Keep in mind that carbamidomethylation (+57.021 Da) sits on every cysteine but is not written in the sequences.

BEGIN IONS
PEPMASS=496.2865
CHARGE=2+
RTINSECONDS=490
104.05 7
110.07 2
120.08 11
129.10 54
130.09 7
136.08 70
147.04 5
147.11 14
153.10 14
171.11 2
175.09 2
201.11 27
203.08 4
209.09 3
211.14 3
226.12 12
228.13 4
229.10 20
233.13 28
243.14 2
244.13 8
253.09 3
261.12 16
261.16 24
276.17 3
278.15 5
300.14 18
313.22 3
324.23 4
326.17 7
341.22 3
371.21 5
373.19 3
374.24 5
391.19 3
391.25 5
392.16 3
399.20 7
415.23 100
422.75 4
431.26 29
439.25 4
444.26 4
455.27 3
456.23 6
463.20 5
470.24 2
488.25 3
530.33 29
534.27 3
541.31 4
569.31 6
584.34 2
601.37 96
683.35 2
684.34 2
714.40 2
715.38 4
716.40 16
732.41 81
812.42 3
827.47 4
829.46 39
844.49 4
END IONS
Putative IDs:
1. FKDPLLMK (confidence 99%)
PTMs: none
Monoisotopic mass: 990.5572 Da
Explained intensity: 31%
Bonds covered: 6 of 7
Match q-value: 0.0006
Measured neutral mass: 990.558 Da
Peaks accounted for:
104.05 M immonium
120.08 F immonium
129.10 y(1)-H2O
130.09 y(1)-NH3
147.11 y(1)
261.12 y(2)-NH3
276.17 b(2)
278.15 y(2)
324.23 internal PLL
326.17 internal DPL
373.19 b(3)-H2O
391.19 b(3)
422.75 y(7)(2+)
439.25 internal DPLL
455.27 internal PLLM
470.24 b(4)-H2O
488.25 b(4)
584.34 y(5)-NH3
601.37 y(5)
716.40 y(6)
827.47 y(7)-NH3
844.49 y(7)

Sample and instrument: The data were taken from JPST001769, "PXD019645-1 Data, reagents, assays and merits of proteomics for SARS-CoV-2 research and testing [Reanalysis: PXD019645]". Cleaved with trypsin. Instrument used: Orbitrap Fusion Lumos.